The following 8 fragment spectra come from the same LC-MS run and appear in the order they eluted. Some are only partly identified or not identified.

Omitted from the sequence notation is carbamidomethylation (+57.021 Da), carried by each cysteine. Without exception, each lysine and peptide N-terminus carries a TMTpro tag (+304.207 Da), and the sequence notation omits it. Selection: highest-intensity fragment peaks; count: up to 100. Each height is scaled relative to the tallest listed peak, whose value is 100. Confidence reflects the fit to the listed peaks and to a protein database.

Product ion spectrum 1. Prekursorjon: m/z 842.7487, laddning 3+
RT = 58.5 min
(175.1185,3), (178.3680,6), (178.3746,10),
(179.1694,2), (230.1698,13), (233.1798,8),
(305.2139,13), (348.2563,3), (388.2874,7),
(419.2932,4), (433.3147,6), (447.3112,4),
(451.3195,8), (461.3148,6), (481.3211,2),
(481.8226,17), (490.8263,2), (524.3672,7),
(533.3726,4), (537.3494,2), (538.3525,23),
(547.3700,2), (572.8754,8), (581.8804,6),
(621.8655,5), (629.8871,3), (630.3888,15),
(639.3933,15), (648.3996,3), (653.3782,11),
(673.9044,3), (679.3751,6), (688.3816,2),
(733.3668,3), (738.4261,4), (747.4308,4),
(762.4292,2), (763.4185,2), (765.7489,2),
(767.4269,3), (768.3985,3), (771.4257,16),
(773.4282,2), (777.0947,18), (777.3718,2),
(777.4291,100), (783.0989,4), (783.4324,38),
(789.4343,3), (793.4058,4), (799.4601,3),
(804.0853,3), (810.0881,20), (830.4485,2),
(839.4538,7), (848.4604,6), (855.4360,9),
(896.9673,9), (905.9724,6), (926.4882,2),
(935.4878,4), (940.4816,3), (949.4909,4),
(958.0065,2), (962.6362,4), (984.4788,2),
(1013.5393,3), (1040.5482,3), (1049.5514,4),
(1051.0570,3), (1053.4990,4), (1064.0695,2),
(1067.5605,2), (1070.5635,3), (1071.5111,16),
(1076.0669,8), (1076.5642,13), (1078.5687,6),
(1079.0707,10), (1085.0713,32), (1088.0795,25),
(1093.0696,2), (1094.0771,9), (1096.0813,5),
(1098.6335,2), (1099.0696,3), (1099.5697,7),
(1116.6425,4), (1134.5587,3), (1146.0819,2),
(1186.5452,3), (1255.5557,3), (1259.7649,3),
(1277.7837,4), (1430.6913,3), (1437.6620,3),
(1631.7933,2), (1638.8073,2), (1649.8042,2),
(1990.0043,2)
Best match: RKS[Phospho]LSDS[Phospho]ESDDSK, tentative, 50%; alternatively RKSLS[Phospho]DS[Phospho]ESDDSK, speculative, 30%; alternatively RKS[Phospho]LSDSES[Phospho]DDSK, speculative, 10%; alternatively RKSLS[Phospho]DSES[Phospho]DDSK, speculative, 5%
The site of the modification is ambiguous.
From protein: Chromobox protein homolog 3 (Cbx3, P23198)
Labelled peaks for the leading candidate:
305.21	intact tag
447.31	b2++
451.32	y1
461.31	b1
481.82	b3-H3PO4++
538.35	y2
581.88	b5-H3PO4++
621.87	b5-H2O++
639.39	b6-H3PO4++
653.38	y3
679.38	b6-H2O++
688.38	b6++
768.40	y4
810.09	p-H3PO4+++
855.44	y5
962.64	b3-H3PO4
984.48	y6
1053.50	y7-H3PO4
1255.56	y9-H3PO4
1277.78	b6-H3PO4

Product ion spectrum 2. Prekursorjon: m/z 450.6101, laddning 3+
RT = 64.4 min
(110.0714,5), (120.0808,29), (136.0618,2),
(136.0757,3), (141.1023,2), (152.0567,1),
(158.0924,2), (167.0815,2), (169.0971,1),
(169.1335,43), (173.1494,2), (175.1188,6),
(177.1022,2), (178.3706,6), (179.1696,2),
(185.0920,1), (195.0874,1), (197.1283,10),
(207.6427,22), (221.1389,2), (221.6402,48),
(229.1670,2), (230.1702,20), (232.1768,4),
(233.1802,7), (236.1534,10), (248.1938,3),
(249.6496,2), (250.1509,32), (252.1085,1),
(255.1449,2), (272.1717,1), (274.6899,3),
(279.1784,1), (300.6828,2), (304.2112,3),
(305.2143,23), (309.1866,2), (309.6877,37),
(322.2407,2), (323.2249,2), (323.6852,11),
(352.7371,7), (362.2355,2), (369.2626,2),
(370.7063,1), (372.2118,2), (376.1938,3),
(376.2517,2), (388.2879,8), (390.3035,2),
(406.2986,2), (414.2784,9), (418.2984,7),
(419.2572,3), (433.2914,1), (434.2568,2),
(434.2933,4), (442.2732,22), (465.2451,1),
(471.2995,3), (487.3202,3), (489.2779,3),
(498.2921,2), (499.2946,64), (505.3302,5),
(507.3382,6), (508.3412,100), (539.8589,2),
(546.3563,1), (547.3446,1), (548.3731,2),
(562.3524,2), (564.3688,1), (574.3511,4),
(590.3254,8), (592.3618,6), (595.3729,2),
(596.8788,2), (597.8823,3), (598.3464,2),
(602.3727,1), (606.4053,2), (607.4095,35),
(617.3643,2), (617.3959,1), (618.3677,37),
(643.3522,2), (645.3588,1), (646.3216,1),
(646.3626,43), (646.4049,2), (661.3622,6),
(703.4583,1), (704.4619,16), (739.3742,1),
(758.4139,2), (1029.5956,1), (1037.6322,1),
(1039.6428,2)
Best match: HGFPVGK, good, 95%
Modified residues: only the fixed ones
Bonds covered: 5 of 6
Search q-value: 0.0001
From protein: Glutathione hydrolase 1 proenzyme (Ggt1, Q60928)
Labelled peaks:
110.07	H immonium
120.08	F immonium
169.13	int(PV-CO)
197.13	int(PV)
221.64	b1++
250.15	b2++
304.21	y3++
305.21	intact tag
323.69	b3++
352.74	y4++
372.21	b4++
414.28	a1
434.29	y1-NH3
442.27	b1
471.30	a2
499.29	b2
508.34	y2
607.41	y3
618.37	a3
646.36	b3
704.46	y4

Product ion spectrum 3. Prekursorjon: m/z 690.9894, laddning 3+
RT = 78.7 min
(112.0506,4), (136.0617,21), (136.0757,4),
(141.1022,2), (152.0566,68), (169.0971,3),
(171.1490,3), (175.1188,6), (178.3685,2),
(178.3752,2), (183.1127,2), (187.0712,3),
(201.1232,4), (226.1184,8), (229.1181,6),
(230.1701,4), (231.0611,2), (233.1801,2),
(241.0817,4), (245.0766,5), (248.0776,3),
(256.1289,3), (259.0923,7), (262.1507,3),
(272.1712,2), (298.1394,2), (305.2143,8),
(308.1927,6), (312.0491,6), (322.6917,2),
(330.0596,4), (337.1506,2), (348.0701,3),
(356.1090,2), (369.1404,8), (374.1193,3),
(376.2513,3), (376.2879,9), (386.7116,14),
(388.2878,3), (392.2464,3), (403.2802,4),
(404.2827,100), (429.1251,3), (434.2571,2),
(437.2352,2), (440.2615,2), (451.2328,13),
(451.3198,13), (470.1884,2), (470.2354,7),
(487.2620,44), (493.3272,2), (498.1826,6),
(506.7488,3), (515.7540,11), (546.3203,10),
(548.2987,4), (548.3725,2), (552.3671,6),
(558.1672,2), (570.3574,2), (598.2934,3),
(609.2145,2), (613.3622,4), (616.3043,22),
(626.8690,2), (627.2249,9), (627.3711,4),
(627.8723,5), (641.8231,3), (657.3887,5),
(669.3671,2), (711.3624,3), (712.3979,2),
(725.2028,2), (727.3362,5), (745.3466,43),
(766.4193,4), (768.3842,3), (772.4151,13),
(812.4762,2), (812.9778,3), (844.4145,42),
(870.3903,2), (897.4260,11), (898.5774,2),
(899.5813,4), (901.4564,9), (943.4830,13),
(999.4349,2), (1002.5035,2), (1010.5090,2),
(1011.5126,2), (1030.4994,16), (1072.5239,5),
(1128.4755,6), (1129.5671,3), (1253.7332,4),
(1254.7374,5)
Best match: VPS[Phospho]SDEEVVEEPQSR, tentative, 55%; alternatively VPSS[Phospho]DEEVVEEPQSR, tentative, 45%
The site of the modification is ambiguous.
From protein: 182 kDa tankyrase-1-binding protein (Tnks1bp1, P58871)
Labelled peaks for the leading candidate:
175.12	y1
201.12	int(EV-CO)
226.12	int(PQ)
229.12	int(EV)
241.08	int(EE-H2O)
245.08	int(DE)
259.09	int(EE)
262.15	y2
305.21	intact tag
356.11	int(DEE-H2O)
374.12	int(DEE)
376.29	a1
404.28	b1
470.24	y4-NH3
487.26	y4
570.36	b3-H3PO4
598.29	y5-H2O
616.30	y5
657.39	b4-H3PO4
725.20	int(PS[Phospho]SDEE)
727.34	y6-H2O
745.35	y6
772.42	b5-H3PO4
844.41	y7
870.39	b5
901.46	b6-H3PO4
943.48	y8
999.43	b6
1030.50	b7-H3PO4
1072.52	y9
1128.48	b7
1129.57	b8-H3PO4

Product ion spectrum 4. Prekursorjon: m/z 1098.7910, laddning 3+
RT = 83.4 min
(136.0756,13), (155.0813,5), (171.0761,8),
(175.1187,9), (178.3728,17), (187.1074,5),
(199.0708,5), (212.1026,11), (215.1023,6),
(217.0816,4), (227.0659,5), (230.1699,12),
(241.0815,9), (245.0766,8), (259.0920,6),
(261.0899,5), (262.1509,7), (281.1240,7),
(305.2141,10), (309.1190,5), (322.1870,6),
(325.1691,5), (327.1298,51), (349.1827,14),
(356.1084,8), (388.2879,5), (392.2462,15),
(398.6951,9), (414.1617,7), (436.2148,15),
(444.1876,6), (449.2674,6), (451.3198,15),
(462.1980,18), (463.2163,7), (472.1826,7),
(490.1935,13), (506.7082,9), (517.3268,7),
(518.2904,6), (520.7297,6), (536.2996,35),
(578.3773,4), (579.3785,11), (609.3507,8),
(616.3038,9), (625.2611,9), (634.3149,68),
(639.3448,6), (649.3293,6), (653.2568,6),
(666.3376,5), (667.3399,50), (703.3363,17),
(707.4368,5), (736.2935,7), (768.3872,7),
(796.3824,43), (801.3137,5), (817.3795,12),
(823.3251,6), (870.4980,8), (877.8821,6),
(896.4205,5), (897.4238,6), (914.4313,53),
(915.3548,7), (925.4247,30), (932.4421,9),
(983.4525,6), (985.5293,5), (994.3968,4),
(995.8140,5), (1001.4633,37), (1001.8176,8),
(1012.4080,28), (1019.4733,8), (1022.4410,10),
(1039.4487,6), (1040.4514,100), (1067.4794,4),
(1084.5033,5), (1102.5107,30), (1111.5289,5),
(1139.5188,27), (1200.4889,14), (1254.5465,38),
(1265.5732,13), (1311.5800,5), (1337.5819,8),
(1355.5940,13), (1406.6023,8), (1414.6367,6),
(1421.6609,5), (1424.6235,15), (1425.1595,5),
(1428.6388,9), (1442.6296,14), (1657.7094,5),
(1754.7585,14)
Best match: SGSMEEDVDTSPGGDYYTSPNS[Phospho]PTSSSR, firm, 98%
Modified residues: phosphorylation on S22
Bonds covered: 20 of 27
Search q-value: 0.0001
From protein: Nuclear factor 1 C-type (Nfic, P70255)
Labelled peaks:
136.08	Y immonium
155.08	int(PG)
175.12	y1
187.11	int(DV-CO)
199.07	int(DT-H2O)
212.10	int(PN)
215.10	int(DV)
217.08	int(DT)
227.07	int(ED-H2O)
241.08	int(EE-H2O)
245.08	int(ED)
259.09	int(EE)
261.09	int(ME)
262.15	y2
305.21	intact tag
327.13	int(PGGD)
349.18	y3
392.25	b1
436.21	y4
449.27	b2
490.19	int(PGGDY)
506.71	y9++
518.29	b3-H2O
536.30	b3
616.30	y6-H2O
634.31	y6
639.34	a4
649.33	b4-H2O
653.26	int(PGGDYY)
667.34	b4
703.34	y7-H3PO4
768.39	a5
796.38	b5
801.31	y7
817.38	y8-H3PO4
877.88	y17-H3PO4++
897.42	a6
914.43	y9-H3PO4
915.35	y8
925.42	b6
994.40	y9-H2O
1001.46	y10-H3PO4
1012.41	y9
1022.44	b7-H2O
1040.45	b7
1102.51	y11-H3PO4
1111.53	a8
1139.52	b8
1200.49	y11
1254.55	b9
1265.57	y12-H3PO4
1337.58	b10-H2O
1355.59	b10
1414.64	a11
1424.62	b11-H2O
1428.64	y13-H3PO4
1442.63	b11
1657.71	y16-H3PO4
1754.76	y17-H3PO4

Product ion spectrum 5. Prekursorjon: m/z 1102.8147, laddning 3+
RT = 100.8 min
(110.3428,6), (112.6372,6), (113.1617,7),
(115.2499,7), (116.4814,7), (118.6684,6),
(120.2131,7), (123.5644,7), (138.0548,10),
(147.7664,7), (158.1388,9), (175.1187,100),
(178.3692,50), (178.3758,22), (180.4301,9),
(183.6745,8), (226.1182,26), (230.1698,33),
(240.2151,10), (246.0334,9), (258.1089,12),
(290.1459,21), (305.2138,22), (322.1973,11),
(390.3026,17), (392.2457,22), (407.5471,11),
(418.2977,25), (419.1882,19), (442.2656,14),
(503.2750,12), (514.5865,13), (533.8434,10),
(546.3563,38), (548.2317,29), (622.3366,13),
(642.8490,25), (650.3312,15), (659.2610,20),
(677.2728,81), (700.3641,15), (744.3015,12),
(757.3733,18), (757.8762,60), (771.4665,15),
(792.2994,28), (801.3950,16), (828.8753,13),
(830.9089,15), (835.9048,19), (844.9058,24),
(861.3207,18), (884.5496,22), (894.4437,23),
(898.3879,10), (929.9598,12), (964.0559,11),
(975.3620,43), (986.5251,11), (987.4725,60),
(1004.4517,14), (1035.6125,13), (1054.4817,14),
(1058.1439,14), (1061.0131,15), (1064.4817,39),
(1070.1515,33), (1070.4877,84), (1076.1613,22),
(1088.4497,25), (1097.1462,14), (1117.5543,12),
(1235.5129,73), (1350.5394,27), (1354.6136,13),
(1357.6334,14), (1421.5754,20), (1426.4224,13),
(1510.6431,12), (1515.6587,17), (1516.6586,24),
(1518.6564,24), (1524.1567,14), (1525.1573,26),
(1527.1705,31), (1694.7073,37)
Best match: SEESKDDDSSVADFLNS[Phospho]DEEEDR, firm, 99%
Modified residues: phosphorylation on S17
Bonds covered: 18 of 22
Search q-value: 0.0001
From protein: Zinc finger HIT domain-containing protein 3 (Znhit3, Q9CQK1)
Labelled peaks:
175.12	y1
290.15	y2
305.21	intact tag
392.25	b1
419.19	y3
503.28	b2-H2O
548.23	y4
622.34	a3
642.85	b6++
650.33	b3
659.26	y5-H2O
677.27	y5
700.36	b7++
757.88	b8++
792.30	y6
801.40	b9++
835.90	b10-H2O++
844.91	b10++
861.32	y7-H3PO4
894.44	b11++
929.96	b12++
975.36	y8-H3PO4
987.47	b13++
1061.01	b14++
1070.15	p-H3PO4+++
1070.49	p-H3PO4+++ isotope
1088.45	y9-H3PO4
1097.15	p-NH3+++
1117.55	b15++
1235.51	y10-H3PO4
1350.54	y11-H3PO4
1421.58	y12-H3PO4
1694.71	y15-H3PO4

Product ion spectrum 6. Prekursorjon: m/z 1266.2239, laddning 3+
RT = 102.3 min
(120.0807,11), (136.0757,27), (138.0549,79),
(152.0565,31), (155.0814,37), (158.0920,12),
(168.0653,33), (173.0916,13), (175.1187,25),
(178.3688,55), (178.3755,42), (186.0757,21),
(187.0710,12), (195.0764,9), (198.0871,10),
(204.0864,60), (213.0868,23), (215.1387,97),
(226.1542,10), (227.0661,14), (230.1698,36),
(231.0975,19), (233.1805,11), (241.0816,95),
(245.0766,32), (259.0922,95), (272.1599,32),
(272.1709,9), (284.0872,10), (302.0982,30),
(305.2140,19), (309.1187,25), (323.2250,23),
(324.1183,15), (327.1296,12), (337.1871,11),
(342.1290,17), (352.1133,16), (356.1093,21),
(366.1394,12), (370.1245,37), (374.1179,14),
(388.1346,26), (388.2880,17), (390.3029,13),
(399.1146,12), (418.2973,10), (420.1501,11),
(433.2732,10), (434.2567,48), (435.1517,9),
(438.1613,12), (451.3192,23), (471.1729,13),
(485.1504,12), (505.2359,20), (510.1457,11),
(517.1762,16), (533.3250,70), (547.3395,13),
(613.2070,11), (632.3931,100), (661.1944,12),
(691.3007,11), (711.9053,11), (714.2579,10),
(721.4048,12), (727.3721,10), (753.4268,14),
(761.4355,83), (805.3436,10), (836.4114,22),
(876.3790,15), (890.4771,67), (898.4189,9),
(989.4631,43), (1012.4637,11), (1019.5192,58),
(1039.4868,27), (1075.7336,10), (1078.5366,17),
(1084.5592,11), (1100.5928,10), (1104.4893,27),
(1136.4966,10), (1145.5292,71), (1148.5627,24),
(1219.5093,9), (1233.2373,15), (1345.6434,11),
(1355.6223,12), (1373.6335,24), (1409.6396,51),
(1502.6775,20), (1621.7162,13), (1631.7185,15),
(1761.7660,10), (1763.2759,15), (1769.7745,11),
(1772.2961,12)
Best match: LECELESEDPDKGGNES[Phospho]DDLANGETGGDR, firm, 99%
Modified residues: phosphorylation on S17
Bonds covered: 14 of 28
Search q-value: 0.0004
From protein: Transport and Golgi organization protein 1 homolog (Mia3, Q8BI84)
Labelled peaks:
158.09	y1-NH3
175.12	y1
305.21	intact tag
390.30	a1
418.30	b1
505.24	y5
547.34	b2
691.30	y7
805.34	y8
836.41	b4
876.38	y9
989.46	y10
1039.49	y18-H3PO4++
1078.54	b6
1104.49	y11
1145.53	y20-H3PO4++
1219.51	y12
1355.62	b19-H3PO4++
1409.64	b9
1621.72	b11

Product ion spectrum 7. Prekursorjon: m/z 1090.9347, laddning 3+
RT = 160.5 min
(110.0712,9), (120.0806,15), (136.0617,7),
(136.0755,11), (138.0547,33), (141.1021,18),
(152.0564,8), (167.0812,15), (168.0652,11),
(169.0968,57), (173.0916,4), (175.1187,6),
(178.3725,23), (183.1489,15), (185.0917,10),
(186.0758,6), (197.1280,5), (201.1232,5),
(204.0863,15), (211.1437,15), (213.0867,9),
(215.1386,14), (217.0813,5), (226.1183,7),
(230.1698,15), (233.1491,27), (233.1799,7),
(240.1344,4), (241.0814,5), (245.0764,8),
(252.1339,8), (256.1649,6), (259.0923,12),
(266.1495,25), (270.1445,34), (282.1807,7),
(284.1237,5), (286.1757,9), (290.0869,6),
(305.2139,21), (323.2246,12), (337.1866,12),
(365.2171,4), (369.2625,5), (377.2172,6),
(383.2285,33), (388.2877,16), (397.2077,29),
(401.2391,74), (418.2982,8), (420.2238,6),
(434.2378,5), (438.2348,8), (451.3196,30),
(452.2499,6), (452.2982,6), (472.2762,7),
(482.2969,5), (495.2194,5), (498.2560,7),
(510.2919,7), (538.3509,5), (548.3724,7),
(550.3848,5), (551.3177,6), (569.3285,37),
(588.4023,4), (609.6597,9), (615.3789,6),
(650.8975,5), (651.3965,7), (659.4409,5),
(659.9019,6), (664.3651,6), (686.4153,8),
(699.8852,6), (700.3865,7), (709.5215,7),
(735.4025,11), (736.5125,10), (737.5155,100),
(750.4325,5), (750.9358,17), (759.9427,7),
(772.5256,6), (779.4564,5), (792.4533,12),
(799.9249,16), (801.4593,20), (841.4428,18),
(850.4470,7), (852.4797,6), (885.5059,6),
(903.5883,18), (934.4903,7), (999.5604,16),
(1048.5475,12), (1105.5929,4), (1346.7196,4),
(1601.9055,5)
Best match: KPS[Phospho]PTQAAETPALDLPLPSVPAPATL, firm, 98%
Modified residues: phosphorylation on S3
Bonds covered: 13 of 25
From protein: Negative elongation factor B (Nelfb, Q8C4Y3)
Labelled peaks:
141.10	int(PA-CO)
167.08	int(PS-H2O)
169.10	int(PA)
173.09	int(AT)
183.15	int(LP-CO)
185.09	int(PS)
197.13	int(VP)
211.14	int(LP)
215.14	y2-H2O
233.15	y2
240.13	int(APA)
252.13	int(TPA-H2O)
266.15	int(PAP)
270.14	int(TPA)
282.18	int(PAL)
286.18	y3-H2O
305.21	intact tag
337.19	int(PAPA)
365.22	int(VPAP)
369.26	b1++
383.23	y4-H2O
397.21	int(PALD)
401.24	y4
438.23	int(PAPAT)
452.25	int(PSVPA)
452.30	b3-H3PO4++
472.28	y5
510.29	int(PALDL)
551.32	y6-H2O
569.33	y6
615.38	b6-H3PO4++
650.90	b7-H3PO4++
651.40	b7-H3PO4++ isotope
664.37	b6++
686.42	b8-H3PO4++
699.89	b7++
700.39	b7++ isotope
709.52	a1
735.40	b8++
737.52	b1
750.94	b9-H3PO4++
799.92	b9++
801.46	b10-H3PO4++
841.44	b10-H2O++
850.45	b10++
852.48	y9
885.51	b12-H3PO4++
903.59	b3-H3PO4
934.49	b12++
999.56	b14-H3PO4++
1048.55	b14++
1601.91	b10-H3PO4

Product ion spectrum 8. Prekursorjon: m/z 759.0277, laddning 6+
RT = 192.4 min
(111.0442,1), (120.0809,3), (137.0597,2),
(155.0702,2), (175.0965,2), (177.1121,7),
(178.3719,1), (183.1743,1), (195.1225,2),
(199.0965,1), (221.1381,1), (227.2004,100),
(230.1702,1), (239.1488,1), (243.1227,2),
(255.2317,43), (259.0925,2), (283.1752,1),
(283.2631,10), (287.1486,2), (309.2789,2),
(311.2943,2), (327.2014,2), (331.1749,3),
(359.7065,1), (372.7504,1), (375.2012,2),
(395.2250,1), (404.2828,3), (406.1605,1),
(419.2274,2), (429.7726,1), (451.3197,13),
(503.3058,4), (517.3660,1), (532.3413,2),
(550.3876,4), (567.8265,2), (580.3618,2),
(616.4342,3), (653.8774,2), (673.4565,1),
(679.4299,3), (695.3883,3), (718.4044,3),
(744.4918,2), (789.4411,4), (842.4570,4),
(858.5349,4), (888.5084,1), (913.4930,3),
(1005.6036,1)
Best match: VQGEAVSNIQENTQT[Phospho]PTVQEESEEEEVDETGVEVK, speculative, 15%; alternatively VQGEAVS[Phospho]NIQENTQTPTVQEESEEEEVDETGVEVK, speculative, 15%; alternatively VQGEAVSNIQENTQTPTVQEESEEEEVDET[Phospho]GVEVK, speculative, 10%; alternatively VQGEAVSNIQENTQTPTVQEES[Phospho]EEEEVDETGVEVK, speculative, 10%
The site of the modification is ambiguous.
Labelled peaks for the leading candidate:
404.28	b1
451.32	y1
532.34	b2
550.39	y2
679.43	y3
718.40	b4
789.44	b5
888.51	b6

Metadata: Derived from Mus musculus. Mouse pancreas tissue from a KRAS G12D PanIN model was analysed to study the role of BCKDK and BCKDH complex loss in pancreatic neoplasia. Phosphopeptides were enriched and quantified with TMT 16-plex labelling. Sample conditions: material: pancreas tissue; extract: phosphopeptide enrichment (Fe-NTA). The proteins underwent trypsin digestion. Peptides were fragmented with HCD and the spectra were recorded on Orbitrap Fusion Lumos.